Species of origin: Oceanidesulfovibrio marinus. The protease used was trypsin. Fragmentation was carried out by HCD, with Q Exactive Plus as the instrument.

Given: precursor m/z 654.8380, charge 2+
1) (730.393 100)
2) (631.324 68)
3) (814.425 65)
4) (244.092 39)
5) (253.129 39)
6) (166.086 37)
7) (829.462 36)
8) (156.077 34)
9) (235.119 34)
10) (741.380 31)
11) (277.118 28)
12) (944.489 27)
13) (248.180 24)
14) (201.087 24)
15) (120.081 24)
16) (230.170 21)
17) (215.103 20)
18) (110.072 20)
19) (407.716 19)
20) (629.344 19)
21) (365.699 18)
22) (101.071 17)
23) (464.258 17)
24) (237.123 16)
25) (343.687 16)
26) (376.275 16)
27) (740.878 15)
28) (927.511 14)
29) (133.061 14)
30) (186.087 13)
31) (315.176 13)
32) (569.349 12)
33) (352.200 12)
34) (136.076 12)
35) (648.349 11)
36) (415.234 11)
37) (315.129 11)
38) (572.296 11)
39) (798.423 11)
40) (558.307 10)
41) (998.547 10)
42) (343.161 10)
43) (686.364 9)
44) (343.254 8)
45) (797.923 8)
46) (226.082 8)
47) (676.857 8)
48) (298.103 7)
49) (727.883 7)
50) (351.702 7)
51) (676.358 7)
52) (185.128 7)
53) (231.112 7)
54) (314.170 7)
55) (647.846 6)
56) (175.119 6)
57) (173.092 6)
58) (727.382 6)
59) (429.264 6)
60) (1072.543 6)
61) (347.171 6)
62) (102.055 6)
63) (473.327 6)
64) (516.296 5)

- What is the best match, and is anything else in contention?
  1) (tmt)-QASDVVDQAF 99%

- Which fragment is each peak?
    101.071 immonium Q
  120.081 immonium F
  166.086 y1
  230.170 whole tag
  237.123 y2
  314.170 DVV internal
  315.129 DQA internal
  343.161 VDQ internal
  347.171 y3-H2O
  429.264 b2
  516.296 b3
  631.324 b4
  730.393 b5
  829.462 b6
  944.489 b7
  1072.543 b8

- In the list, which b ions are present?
  b2, b3, b4, b5, b6, b7 and b8.